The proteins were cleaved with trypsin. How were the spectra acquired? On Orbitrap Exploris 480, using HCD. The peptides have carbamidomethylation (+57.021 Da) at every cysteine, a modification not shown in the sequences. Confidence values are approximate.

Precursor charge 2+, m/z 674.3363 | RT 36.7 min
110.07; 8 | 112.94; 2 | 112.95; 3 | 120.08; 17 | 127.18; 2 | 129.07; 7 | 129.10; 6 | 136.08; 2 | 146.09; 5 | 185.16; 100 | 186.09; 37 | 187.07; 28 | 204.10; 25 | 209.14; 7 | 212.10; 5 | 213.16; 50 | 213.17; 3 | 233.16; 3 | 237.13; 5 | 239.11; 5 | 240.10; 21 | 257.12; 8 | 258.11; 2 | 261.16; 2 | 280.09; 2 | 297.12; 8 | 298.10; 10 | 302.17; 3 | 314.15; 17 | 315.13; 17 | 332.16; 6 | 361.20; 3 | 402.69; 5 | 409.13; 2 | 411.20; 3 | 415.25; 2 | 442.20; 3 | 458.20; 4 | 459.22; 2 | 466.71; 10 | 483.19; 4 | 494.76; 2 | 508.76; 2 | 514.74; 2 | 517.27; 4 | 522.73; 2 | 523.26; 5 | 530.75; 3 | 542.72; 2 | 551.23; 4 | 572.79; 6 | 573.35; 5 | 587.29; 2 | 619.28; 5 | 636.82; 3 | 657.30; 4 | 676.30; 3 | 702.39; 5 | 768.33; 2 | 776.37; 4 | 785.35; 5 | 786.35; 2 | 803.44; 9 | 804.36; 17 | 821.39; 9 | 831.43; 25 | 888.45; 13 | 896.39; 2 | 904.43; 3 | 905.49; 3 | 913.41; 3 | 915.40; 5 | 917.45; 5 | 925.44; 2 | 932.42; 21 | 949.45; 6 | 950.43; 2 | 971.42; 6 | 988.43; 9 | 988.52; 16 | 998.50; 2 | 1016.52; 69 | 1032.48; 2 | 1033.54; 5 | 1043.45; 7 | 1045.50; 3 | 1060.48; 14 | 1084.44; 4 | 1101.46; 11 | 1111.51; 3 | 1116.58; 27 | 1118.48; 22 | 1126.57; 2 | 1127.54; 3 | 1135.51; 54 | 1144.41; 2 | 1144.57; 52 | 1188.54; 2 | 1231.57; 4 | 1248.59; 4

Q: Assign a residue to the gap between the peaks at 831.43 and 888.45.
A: The difference is 57.02, which corresponds to glycine (G), residue mass 57.02.

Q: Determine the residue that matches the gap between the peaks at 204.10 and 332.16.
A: The gap comes to 128.06. The residue that fits is glutamine (Q), residue mass 128.06.

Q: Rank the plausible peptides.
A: VLFGREEGQQQG
Assignment confidence: 0.99

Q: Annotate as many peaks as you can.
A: 120.08 (immonium F); 185.16 (a2); 186.09 (y2-H2O); 187.07 (y2-NH3); 204.10 (y2); 213.16 (b2); 233.16 (internal-LF-CO); 257.12 (internal-QQ); 261.16 (internal-LF); 314.15 (y3-H2O); 315.13 (y3-NH3); 332.16 (y3); 361.20 (internal-FGR); 442.20 (y4-H2O); 508.76 (b9++); 572.79 (b10++); 573.35 (b5); 636.82 (b11++); 702.39 (b6); 803.44 (a7); 831.43 (b7); 888.45 (b8); 913.41 (y8-H2O); 971.42 (y9-NH3); 988.52 (a9); 998.50 (b9-H2O); 1016.52 (b9); 1116.58 (a10); 1118.48 (y10-NH3); 1126.57 (b10-H2O); 1127.54 (b10-NH3); 1135.51 (y10); 1144.57 (b10); 1231.57 (y11-NH3); 1248.59 (y11)

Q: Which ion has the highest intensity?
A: The ion observed at m/z 185.16 is a2. It represents the first 2 residues (VL), charge 1+, minus CO.